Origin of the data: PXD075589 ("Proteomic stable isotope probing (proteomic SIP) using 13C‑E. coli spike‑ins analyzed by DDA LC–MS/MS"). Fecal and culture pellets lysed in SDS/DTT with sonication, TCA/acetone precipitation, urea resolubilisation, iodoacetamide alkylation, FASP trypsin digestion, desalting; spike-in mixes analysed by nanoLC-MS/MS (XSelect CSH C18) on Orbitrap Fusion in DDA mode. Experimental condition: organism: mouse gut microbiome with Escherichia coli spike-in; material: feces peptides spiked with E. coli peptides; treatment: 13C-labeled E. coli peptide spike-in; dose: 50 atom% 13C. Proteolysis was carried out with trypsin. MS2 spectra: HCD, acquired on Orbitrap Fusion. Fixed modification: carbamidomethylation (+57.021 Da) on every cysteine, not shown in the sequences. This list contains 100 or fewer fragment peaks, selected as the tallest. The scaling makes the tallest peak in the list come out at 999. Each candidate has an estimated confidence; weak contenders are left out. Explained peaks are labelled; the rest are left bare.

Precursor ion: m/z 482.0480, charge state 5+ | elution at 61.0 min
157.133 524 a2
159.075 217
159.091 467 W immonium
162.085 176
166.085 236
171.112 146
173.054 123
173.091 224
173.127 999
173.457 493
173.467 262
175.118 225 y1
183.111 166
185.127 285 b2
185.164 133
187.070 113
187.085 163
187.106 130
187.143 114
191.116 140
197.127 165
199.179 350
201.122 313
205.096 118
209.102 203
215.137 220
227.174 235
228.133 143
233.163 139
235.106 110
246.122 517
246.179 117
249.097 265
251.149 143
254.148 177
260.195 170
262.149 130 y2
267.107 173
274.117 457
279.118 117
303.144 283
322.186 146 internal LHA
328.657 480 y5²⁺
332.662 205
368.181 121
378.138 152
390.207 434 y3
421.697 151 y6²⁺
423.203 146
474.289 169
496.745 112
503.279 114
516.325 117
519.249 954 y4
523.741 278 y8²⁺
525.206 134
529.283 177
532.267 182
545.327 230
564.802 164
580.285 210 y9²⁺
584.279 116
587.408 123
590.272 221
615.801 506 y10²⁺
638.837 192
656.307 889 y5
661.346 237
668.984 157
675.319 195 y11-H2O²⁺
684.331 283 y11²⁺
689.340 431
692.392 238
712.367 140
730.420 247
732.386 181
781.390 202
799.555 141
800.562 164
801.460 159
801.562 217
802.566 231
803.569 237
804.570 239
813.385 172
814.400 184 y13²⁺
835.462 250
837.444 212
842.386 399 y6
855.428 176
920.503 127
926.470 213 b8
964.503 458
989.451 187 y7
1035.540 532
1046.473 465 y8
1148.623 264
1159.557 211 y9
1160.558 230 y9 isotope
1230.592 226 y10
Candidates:
* IATVQHEFLHALGFWHEQSR (very strong)
Mass error: +0.3 ppm | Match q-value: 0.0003 | Measured neutral mass: 2405.204 Da | Order not fixed by the main ion series: I1-A2, T3-E7